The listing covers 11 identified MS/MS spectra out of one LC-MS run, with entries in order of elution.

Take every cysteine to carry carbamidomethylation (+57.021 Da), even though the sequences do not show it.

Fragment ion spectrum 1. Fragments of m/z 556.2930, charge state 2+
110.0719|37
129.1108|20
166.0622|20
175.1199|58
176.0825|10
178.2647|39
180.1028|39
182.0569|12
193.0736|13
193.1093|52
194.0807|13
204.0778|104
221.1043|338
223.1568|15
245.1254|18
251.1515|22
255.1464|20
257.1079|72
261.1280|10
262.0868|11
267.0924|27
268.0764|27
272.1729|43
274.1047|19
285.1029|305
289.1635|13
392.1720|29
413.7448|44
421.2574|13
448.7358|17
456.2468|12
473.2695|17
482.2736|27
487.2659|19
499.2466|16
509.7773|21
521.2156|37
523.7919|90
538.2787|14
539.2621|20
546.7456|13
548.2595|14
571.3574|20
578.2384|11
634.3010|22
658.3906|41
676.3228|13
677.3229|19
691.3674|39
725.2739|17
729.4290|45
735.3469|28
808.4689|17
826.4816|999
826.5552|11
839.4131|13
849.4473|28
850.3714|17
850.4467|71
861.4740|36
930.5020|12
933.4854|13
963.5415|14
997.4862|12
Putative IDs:
1. M[+15.9949]HPASSLVPR at M+1 [99%]
Matched peaks: immonium H = 110.0719, y1 = 175.1199, b2-CH4SO = 221.1043, y2-NH3 = 255.1464, a2 = 257.1079, b2-H2O = 267.0924, y2 = 272.1729, b2 = 285.1029, y8++ = 413.7448, PASSL internal = 456.2468, y9-H2O++ = 473.2695, y9++ = 482.2736, precursor-CH4SO++ = 523.7919, y5 = 571.3574, y6 = 658.3906, y7 = 729.4290, y8-H2O = 808.4689, y8 = 826.4816, b8 = 839.4131, y9 = 963.5415

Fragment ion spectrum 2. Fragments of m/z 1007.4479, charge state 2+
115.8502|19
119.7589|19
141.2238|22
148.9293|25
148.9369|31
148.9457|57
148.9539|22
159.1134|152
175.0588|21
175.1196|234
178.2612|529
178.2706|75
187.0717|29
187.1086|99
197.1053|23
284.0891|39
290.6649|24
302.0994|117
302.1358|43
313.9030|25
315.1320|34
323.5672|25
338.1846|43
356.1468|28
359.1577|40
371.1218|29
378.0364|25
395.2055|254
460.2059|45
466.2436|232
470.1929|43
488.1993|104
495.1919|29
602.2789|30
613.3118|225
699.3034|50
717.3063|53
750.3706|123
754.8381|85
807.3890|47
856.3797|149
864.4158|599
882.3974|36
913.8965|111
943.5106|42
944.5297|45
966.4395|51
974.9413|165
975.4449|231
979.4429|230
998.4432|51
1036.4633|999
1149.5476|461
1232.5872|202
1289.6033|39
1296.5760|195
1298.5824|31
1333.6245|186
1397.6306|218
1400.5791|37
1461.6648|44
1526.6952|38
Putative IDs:
1. SVDGEQTM[+15.9949]LGDGGHFAGYR at M+1 [99%]
Matched peaks: a2 = 159.1134, y1 = 175.1196, GE internal = 187.0717, b2 = 187.1086, DGE-H2O internal = 284.0891, DGE internal = 302.0994, b3 = 302.1358, GEQ internal = 315.1320, y2 = 338.1846, b4 = 359.1577, y3 = 395.2055, a5 = 460.2059, y4 = 466.2436, b5-H2O = 470.1929, b5 = 488.1993, y5 = 613.3118, b7 = 717.3063, y6 = 750.3706, y14-NH3++ = 754.8381, y7 = 807.3890, y16++ = 856.3797, y8 = 864.4158, y17++ = 913.8965, precursor-CH4SO++ = 974.9413, precursor-CH4SO++ 13C = 975.4449, y9 = 979.4429, y10 = 1036.4633, y11 = 1149.5476, y12-CH4SO = 1232.5872, y12 = 1296.5760, y13-CH4SO = 1333.6245, y13 = 1397.6306, b14 = 1400.5791

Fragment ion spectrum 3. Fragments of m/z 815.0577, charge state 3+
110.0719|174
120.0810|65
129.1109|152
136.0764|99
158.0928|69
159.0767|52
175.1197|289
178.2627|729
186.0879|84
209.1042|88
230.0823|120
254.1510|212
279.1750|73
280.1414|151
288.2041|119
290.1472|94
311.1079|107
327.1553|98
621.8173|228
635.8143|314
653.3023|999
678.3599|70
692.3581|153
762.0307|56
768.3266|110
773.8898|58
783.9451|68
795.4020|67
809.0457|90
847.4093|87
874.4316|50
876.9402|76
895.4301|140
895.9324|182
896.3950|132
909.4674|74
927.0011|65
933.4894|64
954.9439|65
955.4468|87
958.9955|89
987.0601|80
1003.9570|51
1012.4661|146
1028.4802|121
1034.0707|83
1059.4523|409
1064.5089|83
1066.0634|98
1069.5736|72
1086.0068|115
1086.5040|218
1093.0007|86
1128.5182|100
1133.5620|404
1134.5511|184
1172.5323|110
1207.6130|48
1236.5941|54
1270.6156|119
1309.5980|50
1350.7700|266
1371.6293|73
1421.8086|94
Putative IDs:
1. ASLFNTDRIDHLYQDPHEDR at M+1 [99%]
Matched peaks: immonium H = 110.0719, immonium F = 120.0810, immonium Y = 136.0764, y1-NH3 = 158.0928, b2 = 159.0767, y1 = 175.1197, b3-H2O = 254.1510, y2 = 290.1472, y5++ = 327.1553, b11++ = 635.8143, y5 = 653.3023, b12++ = 692.3581, y18+++ = 762.0307, y6 = 768.3266, b13++ = 773.8898, precursor-NH3+++ = 809.0457, y13++ = 847.4093, b15++ = 895.4301, b15++ 13C = 895.9324, y7 = 896.3950, y15++ = 955.4468, y8 = 1059.4523, y17++ = 1086.0068, y17++ 13C = 1086.5040, b10 = 1133.5620, y9 = 1172.5323, b11 = 1270.6156, y10 = 1309.5980

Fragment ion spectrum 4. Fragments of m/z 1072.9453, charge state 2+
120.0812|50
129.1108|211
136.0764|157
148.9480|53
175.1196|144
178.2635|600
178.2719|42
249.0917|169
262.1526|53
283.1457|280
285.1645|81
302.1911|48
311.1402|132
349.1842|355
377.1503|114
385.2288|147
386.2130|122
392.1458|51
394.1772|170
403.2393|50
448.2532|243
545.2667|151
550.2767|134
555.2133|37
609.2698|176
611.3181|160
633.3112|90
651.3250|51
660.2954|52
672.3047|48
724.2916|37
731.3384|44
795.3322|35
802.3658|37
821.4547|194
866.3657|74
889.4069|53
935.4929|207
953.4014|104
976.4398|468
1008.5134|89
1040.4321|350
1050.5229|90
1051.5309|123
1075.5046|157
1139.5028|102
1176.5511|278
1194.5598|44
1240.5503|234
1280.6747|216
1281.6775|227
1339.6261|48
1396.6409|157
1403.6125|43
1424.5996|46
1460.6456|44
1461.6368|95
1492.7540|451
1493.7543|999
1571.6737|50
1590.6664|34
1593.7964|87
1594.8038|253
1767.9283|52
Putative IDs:
1. YFEDEGYTVSSAADGTEM[+15.9949]R at M+1 [99%]
Matched peaks: immonium F = 120.0812, immonium Y = 136.0764, y1 = 175.1196, a2 = 283.1457, b2 = 311.1402, FED internal = 392.1458, y5-CH4SO = 545.2667, b4 = 555.2133, y5 = 609.2698, y6-CH4SO = 660.2954, y6 = 724.2916, y7-CH4SO = 731.3384, y7 = 795.3322, y8-CH4SO = 802.3658, y8 = 866.3657, y9-CH4SO = 889.4069, y9 = 953.4014, y10-CH4SO = 976.4398, y10 = 1040.4321, y11-CH4SO = 1075.5046, y11 = 1139.5028, y12-CH4SO = 1176.5511, y12 = 1240.5503, y14-CH4SO = 1396.6409, y13 = 1403.6125, y14 = 1460.6456, y14 13C = 1461.6368, y15-H2O = 1571.6737

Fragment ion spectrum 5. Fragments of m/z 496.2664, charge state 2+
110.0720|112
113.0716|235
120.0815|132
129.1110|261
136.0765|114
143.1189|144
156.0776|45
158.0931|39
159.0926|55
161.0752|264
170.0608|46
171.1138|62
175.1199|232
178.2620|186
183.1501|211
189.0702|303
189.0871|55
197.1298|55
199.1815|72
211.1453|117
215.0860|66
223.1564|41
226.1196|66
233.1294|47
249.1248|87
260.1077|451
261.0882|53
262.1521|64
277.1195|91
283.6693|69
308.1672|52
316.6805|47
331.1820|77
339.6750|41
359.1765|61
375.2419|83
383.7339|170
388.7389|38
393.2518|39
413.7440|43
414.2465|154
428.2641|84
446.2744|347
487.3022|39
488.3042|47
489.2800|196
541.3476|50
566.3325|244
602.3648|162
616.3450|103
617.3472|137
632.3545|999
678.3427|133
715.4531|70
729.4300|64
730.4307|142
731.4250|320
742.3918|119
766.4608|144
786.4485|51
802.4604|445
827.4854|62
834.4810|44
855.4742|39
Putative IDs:
1. GMAVWALSR at M+1 [99%]
Matched peaks: AV-CO internal = 143.1189, y1-NH3 = 158.0931, immonium W = 159.0926, a2 = 161.0752, AV internal = 171.1138, y1 = 175.1199, b2 = 189.0702, b3 = 260.1077, y2 = 262.1521, y5-NH3++ = 308.1672, y5++ = 316.6805, a4 = 331.1820, b4 = 359.1765, y4-H2O = 428.2641, y4 = 446.2744, y5 = 632.3545, y6 = 731.4250, y7 = 802.4604

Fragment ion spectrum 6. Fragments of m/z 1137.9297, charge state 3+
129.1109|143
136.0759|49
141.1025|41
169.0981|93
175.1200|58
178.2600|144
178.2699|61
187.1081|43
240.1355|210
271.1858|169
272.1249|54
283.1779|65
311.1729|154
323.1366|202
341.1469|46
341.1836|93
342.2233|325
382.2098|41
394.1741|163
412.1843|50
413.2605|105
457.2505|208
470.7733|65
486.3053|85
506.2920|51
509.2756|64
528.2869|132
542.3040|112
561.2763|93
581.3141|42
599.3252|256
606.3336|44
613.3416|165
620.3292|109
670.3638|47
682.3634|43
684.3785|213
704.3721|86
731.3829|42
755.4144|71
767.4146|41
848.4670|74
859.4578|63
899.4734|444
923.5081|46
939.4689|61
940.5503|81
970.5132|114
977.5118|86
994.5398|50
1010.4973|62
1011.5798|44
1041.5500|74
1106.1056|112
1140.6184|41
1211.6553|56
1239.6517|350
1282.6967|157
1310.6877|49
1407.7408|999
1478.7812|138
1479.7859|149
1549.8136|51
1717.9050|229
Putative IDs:
1. AEAASAPKADAAPAKAEAAPAAAPAPTAAPAAVSAGGNR at M+2 [90%]
Matched peaks: y1 = 175.1200, AAP internal = 240.1355, b3 = 272.1249, AAPA internal = 311.1729, APTA internal = 341.1836, b5-H2O = 412.1843, PAPTAA internal = 509.2756, y6 = 561.2763, y14++ = 620.3292, y16++ = 704.3721, y8 = 731.3829, y20++ = 859.4578, y10 = 899.4734, y11 = 970.5132, y12 = 1041.5500, y14 = 1239.6517, y15 = 1310.6877, y16 = 1407.7408, y17 = 1478.7812, y17 13C = 1479.7859, y18 = 1549.8136, y20 = 1717.9050

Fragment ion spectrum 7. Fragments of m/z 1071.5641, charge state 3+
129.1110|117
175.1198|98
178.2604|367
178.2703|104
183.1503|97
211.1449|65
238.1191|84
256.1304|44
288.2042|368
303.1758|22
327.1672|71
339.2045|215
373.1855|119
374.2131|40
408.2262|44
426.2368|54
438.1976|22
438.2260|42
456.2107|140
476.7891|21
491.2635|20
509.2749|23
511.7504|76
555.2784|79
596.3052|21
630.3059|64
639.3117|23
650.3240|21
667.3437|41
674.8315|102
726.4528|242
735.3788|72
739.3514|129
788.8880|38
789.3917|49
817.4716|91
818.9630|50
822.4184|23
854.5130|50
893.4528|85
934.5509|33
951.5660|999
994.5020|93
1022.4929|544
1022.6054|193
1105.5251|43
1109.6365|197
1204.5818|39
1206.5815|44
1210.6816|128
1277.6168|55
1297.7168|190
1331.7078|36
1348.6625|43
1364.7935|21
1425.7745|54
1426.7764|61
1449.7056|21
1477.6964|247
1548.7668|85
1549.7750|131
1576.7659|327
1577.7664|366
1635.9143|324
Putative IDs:
1. RSEPPPASAEPSAAEVPLQSTSAPGAPLLDLR at M+1 [99%]
Matched peaks: y1 = 175.1198, PL-CO internal = 183.1503, PL internal = 211.1449, PAS-H2O internal = 238.1191, PAS internal = 256.1304, y2 = 288.2042, PASA internal = 327.1672, PLQ internal = 339.2045, b3 = 373.1855, PLQS internal = 426.2368, b9-H2O++ = 438.2260, PASAE internal = 456.2107, b10++ = 511.7504, PSAAEV internal = 555.2784, b13-H2O++ = 630.3059, b13++ = 639.3117, b14++ = 674.8315, y6 = 726.4528, b7 = 735.3788, b15++ = 739.3514, b16++ = 788.8880, b16++ 13C = 789.3917, b8 = 822.4184, y8 = 854.5130, b9 = 893.4528, y9 = 951.5660, a10 = 994.5020, b10 = 1022.4929, y10 = 1022.6054, y11 = 1109.6365, b12 = 1206.5815, y12 = 1210.6816, b13 = 1277.6168, y13 = 1297.7168, b14 = 1348.6625, y14 = 1425.7745, y14 13C = 1426.7764, a15 = 1449.7056, b15 = 1477.6964, a16 = 1548.7668, a16 13C = 1549.7750, b16 = 1576.7659, b16 13C = 1577.7664, y16 = 1635.9143

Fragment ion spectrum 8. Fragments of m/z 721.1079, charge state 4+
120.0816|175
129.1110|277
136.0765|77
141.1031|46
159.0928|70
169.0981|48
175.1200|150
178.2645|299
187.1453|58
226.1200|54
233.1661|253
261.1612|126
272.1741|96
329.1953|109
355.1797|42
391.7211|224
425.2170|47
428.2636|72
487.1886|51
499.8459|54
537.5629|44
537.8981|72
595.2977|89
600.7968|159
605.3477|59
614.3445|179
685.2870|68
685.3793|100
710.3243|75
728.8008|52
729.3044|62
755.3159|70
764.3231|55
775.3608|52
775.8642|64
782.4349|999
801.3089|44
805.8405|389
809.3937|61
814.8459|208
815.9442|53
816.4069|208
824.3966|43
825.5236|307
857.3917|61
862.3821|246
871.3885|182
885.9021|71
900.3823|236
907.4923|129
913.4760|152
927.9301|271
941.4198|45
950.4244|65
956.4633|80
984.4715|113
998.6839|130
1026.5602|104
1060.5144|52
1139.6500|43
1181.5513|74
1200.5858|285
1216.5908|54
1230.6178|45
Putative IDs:
1. HHHEMEVPNEESATLLLMPAWVPGR at M+1 [99%]
Matched peaks: PA-CO internal = 141.1031, immonium W = 159.0928, PA internal = 169.0981, y1 = 175.1200, y3 = 329.1953, PAW internal = 355.1797, y7++ = 391.7211, y4 = 428.2636, y5 = 614.3445, b11++ = 685.2870, y6 = 685.3793, b12++ = 728.8008, b12++ 13C = 729.3044, b13-H2O++ = 755.3159, b13++ = 764.3231, y7 = 782.4349, b6 = 801.3089, b14-H2O++ = 805.8405, b14++ = 814.8459, b15-H2O++ = 862.3821, b15++ = 871.3885, b7 = 900.3823, y8 = 913.4760, b16++ = 927.9301, b17++ = 984.4715, y9 = 1026.5602, y10 = 1139.6500

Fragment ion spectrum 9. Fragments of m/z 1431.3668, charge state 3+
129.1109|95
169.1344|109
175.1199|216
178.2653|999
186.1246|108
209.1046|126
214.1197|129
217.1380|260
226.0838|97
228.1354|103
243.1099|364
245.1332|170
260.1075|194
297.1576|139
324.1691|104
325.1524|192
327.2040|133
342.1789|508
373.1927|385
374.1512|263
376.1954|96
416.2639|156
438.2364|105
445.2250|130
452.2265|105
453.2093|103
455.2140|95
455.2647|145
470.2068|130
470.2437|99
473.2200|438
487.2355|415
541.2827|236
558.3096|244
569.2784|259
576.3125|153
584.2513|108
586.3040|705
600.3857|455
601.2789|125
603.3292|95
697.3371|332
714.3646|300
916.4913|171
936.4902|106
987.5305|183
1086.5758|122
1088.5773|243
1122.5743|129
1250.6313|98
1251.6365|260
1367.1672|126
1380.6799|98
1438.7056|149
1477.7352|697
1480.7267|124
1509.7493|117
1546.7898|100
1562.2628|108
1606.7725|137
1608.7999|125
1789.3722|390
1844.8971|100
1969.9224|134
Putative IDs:
1. IMQNVQPDEIYNLAAQSHVAVSFEEPEYTANSDALGALR at M+1 [99%]
Matched peaks: y1 = 175.1199, NV-CO internal = 186.1246, NV internal = 214.1197, a2 = 217.1380, VQ internal = 228.1354, QN internal = 243.1099, b2 = 245.1332, MQ internal = 260.1075, SHV internal = 324.1691, QNV internal = 342.1789, b3 = 373.1927, MQN internal = 374.1512, y4 = 416.2639, QSHV internal = 452.2265, PDEI internal = 455.2140, b4-NH3 = 470.2068, MQNV internal = 473.2200, b4 = 487.2355, a5 = 558.3096, b5-NH3 = 569.2784, b5 = 586.3040, y6 = 600.3857, b6-NH3 = 697.3371, b6 = 714.3646, y9 = 916.4913, y10 = 987.5305, y11 = 1088.5773, y12 = 1251.6365, y26++ = 1367.1672, y13 = 1380.6799, y14 = 1477.7352, y28++ = 1480.7267, y29++ = 1562.2628, y15 = 1606.7725, y33++ = 1789.3722, y34-NH3++ = 1844.8971, y18 = 1969.9224

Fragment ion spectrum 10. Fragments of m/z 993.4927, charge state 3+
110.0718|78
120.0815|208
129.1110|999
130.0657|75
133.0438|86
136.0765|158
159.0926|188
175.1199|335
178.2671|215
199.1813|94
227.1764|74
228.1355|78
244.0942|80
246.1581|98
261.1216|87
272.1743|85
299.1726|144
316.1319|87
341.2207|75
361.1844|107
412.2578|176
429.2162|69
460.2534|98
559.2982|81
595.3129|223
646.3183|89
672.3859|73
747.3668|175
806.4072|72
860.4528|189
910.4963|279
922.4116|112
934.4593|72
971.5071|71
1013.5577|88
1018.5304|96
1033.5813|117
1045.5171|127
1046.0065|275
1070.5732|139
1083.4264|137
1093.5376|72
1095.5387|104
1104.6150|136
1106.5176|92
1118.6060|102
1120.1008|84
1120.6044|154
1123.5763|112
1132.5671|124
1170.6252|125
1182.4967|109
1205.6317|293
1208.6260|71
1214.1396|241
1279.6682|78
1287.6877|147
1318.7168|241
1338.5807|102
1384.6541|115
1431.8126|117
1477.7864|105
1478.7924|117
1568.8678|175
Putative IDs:
1. GDACFSTVDTNAAVHLLSGFLEIWTPR at M+1 [99%]
Matched peaks: immonium H = 110.0718, immonium F = 120.0815, immonium C(cam) = 133.0438, immonium W = 159.0926, y1 = 175.1199, b3 = 244.0942, y2 = 272.1743, EIW internal = 429.2162, y4 = 559.2982, y5 = 672.3859, y19++ = 1070.5732, y9 = 1118.6060, y20++ = 1120.1008, y20++ 13C = 1120.6044, y21++ = 1170.6252, y10 = 1205.6317, y22++ = 1214.1396, y23++ = 1287.6877, y11 = 1318.7168, y12 = 1431.8126, y13 = 1568.8678

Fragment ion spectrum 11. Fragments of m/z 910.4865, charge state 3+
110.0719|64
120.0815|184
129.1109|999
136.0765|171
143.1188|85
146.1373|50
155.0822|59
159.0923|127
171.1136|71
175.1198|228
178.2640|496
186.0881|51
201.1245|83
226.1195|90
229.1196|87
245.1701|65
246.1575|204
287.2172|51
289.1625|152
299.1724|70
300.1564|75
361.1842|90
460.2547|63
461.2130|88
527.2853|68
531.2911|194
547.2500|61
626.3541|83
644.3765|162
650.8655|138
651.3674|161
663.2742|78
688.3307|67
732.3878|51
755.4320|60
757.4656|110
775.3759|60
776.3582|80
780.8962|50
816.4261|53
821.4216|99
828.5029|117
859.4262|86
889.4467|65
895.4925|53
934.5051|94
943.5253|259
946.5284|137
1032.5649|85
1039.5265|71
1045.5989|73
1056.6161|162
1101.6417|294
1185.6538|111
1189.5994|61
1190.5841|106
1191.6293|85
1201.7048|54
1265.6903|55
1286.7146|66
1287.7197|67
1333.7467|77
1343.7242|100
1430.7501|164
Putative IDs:
1. GALGEVVSTVASQVSGTEIDAILAVDAR at M+1 [98%]
Matched peaks: y1 = 175.1198, y2 = 246.1575, b4 = 299.1724, LGE internal = 300.1564, y3 = 361.1842, y4 = 460.2547, b6 = 527.2853, y5 = 531.2911, b7 = 626.3541, y6 = 644.3765, y7 = 757.4656, y8 = 828.5029, b10-H2O = 895.4925, y9 = 943.5253, y10 = 1056.6161, y11 = 1185.6538, y13 = 1343.7242, y14 = 1430.7501

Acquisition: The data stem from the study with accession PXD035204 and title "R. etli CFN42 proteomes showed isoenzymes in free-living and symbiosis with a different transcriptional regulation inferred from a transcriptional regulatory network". This sample is of Rhizobium etli CFN 42 origin. Comparative proteomics of Rhizobium etli CFN42 grown free-living for 6 h in ammonium-succinate minimal medium versus bacteroids isolated from Phaseolus vulgaris nodules at 18 days post-inoculation. Protein profiles were used to identify condition-specific isoenzymes and to infer transcriptional regulatory networks for each state. Cells lysed in urea/CHAPS, reduced, alkylated with IAA, ethanol-precipitated, lysines chemically acetylated, trypsin-digested, SDC removed; nano-LC-MS/MS on Orbitrap, MaxQuant label-free identification. Sample details: strain: CFN42; material: bacteroids from root nodules; setting: symbiosis with Phaseolus vulgaris; time: 18 days post-inoculation. Protease used: trypsin. Data were collected with HCD fragmentation on LTQ.